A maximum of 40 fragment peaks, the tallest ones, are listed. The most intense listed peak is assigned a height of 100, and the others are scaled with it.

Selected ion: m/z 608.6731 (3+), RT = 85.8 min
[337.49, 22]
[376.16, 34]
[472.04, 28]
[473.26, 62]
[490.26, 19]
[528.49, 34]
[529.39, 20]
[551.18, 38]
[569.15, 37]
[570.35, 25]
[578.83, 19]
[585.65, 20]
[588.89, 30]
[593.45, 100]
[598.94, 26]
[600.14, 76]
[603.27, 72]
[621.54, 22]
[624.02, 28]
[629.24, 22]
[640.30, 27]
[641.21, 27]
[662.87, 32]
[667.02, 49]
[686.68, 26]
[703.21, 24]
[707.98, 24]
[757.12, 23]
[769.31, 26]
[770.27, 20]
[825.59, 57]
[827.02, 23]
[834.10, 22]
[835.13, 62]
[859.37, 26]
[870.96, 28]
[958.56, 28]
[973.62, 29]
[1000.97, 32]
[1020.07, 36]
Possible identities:
#1 (+229.16)-RWEQLLEASAVHR (confidence 0.98)
Modifications: a TMT 6/10/11-plex tag on the N-terminus
Elemental formula: C78[13C]4H131N24[15N]O22
Precursor error: -1.7 ppm
Matched intensity: 19%
Organism: Homo sapiens
Residues the ladder does not order: R1-L5, S9-V11
Annotated peaks: 472.04 b5^2 | 528.49 b6^2 | 569.15 y5 | 640.30 y6 | 662.87 b9-18^2 | 757.12 b11^2 | 769.31 y7 | 825.59 b12^2

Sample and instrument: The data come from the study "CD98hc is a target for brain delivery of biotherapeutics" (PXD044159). The sample was sourced from Homo sapiens. The protease here was trypsin. Measured on Orbitrap Fusion (CID). Expect fragment mass errors of up to 0.5 m/z.